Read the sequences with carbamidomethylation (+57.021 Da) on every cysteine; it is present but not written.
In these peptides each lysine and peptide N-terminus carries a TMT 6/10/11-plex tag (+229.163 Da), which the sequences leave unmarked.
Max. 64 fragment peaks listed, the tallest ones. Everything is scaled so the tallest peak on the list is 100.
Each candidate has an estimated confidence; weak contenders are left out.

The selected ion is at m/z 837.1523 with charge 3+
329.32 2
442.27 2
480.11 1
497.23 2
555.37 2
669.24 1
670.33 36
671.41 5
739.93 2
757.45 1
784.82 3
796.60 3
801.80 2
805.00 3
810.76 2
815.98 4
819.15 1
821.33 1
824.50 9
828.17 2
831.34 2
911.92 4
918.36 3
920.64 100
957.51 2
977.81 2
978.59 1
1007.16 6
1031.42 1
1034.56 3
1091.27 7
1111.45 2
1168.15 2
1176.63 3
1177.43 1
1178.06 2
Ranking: {"VLIDPSSGLPNRLPPGAVPPGAR": "99%"}
Modified residues: only the fixed ones | Formula: C110[13C]4H190N31[15N]O31 | Calculated monoisotopic mass: 2508.4379 Da | Error: -1.1 ppm | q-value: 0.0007 | Protein: Proteasome inhibitor PI31 subunit (Psmf1, Q8BHL8) | Position in protein: 220-242
Assigned peaks:
y(10): 918.36
y(16)(2+): 784.82
y(19)(2+): 920.64
y(21)(2+): 1034.56
y(22)(2+): 1091.27
b(1): 329.32
b(2): 442.27
b(4): 670.33
b(12)(2+): 739.93
b(13)(2+): 796.60
b(18)(2+): 1007.16
precursor-H2O(3+): 831.34
b(4) 13C: 671.41

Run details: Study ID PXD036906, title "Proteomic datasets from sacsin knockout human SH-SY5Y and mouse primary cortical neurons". The sample originates from Mus musculus. Digestion enzyme: trypsin. Note that fragmentation was by CID. Fragment tolerance: 0.5 m/z.